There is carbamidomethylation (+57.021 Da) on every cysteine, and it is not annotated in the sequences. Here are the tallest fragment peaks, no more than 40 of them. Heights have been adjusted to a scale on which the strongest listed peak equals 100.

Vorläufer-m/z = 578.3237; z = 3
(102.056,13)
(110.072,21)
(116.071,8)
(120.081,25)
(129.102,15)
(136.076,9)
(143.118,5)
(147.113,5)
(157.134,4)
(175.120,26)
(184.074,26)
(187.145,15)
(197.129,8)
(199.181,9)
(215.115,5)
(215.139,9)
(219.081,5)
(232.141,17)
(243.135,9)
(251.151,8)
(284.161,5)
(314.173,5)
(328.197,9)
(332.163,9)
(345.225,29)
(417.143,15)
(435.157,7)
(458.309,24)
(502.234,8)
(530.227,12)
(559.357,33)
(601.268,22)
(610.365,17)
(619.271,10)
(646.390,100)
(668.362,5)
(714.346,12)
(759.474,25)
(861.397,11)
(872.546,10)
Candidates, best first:
1) ESAM[Oxidation]IALELLSTILGR (99%)
Modifications: oxidation on M4
Calculated mass: 1731.9441 Da
Backbone bonds with an ion: 10 of 15
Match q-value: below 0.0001
From protein: eIF-2-alpha kinase activator GCN1 (NCU05803, Q7S5P0)
Position in protein: 1433-1448
Species: Neurospora crassa
Neutral mass: 1731.949 Da
Assigned peaks: 175.120 y1 +R | 232.141 y2 +G | 345.225 y3 +L | 458.309 y4 +I | 559.357 y5 +T | 646.390 y6 +S | 759.474 y7 +L | 435.157 b4 | 619.271 b6 +IA | 861.397 b8 +LE | 215.115 y2-NH3 | 328.197 y3-NH3 | 417.143 b4-H2O | 530.227 b5-H2O | 601.268 b6-H2O | 668.362 b7-CH4SO | 714.346 b7-H2O | 102.056 a1 | 187.145 int(TI-CO) | 197.129 int(TI-H2O) | 215.139 int(TI) | 219.081 int(AM[Oxidation]) | 243.135 int(LE) | 314.173 int(ALE) | 332.163 int(AM[Oxidation]I)

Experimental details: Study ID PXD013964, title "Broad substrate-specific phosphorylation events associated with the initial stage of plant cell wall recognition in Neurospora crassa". Organism(s): Neurospora crassa. Experimental condition: strain: FGSC 2489; genotype: wild type; medium: Vogel's salts, pre-grown on 2% sucrose; treatment: D-galacturonic acid + L-rhamnose; dose: 1 mM each; time: 2 minute. Peptides were generated by digestion with trypsin. What were the spectra measured on? Q Exactive.